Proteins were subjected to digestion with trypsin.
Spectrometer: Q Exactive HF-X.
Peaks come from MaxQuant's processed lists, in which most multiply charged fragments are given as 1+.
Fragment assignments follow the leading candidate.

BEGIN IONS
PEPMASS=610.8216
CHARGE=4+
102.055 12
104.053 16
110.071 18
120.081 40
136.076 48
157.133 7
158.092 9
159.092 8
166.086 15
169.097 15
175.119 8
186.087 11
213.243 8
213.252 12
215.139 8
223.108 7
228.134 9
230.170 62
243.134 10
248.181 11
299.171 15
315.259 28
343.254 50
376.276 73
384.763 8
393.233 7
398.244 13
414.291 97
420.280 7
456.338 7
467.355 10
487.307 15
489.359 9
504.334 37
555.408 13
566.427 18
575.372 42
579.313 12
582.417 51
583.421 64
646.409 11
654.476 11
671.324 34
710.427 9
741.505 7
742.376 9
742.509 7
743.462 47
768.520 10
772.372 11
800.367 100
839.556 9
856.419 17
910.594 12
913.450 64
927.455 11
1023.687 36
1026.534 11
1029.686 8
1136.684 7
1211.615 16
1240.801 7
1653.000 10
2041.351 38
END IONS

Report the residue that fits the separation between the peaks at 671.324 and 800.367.
The observed gap, 129.043, agrees with the residue mass of glutamate (E), 129.043.

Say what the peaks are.
immonium E = 102.055, immonium Y = 136.076, whole tag = 230.170, internal-INA = 299.171, y1 = 376.276, b1 = 393.233, y2-NH3 = 487.307, y2 = 504.334, y3 = 575.372, y4 = 646.409, b3 = 671.324, y5 = 743.462, a4 = 772.372, b4 = 800.367, b5 = 913.450, b6 = 1026.534, b8 = 1211.615

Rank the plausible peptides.
[TMT6plex]-YYDEIINALEEDPAAQK[TMT6plex]
How sure: 99%

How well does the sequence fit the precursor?
With a calculated m/z of 610.8217, the error comes to -0.1 ppm.

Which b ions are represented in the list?
b1, b3, b4, b5, b6 and b8.